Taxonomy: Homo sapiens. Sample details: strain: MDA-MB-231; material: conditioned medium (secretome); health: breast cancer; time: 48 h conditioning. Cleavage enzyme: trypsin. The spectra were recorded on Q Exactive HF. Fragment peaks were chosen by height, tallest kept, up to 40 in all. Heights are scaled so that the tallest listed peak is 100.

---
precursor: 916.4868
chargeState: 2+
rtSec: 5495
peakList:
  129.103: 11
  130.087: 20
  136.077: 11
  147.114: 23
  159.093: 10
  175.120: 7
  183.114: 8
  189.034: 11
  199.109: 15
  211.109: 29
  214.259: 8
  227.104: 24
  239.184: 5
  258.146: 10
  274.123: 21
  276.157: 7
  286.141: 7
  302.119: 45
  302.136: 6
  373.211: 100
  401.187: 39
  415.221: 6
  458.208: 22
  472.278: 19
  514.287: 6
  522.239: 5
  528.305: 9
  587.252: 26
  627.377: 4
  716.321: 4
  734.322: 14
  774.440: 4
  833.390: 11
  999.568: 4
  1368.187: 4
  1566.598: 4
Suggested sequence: [+27.9949]-C[+57.0215]LVGEFVSDVLLVPEK
Conf.: high, 90%
PTMs: formylation on the N-terminus and carbamidomethylation on C1
Formula: C83H134N18O26S
Precursor error: +8.4 ppm
Share of listed intensity explained: 79%
Cleavages seen: 11 of 15
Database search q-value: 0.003
Species: Homo sapiens
Measured neutral mass: 1830.959 Da
Residues whose order the peaks leave open: S8-L12
Annotated peaks:
147.114 y1
276.157 y2
373.211 y3
472.278 y4
999.568 y9
189.034 b1
302.119 b2
401.187 b3
458.208 b4
587.252 b5
734.322 b6
833.390 b7
129.103 y1-H2O
130.087 y1-NH3
258.146 y2-H2O
274.123 a2
199.109 int PE-CO
227.104 int PE
286.141 int VGE
302.136 int VSD
415.221 int SDVL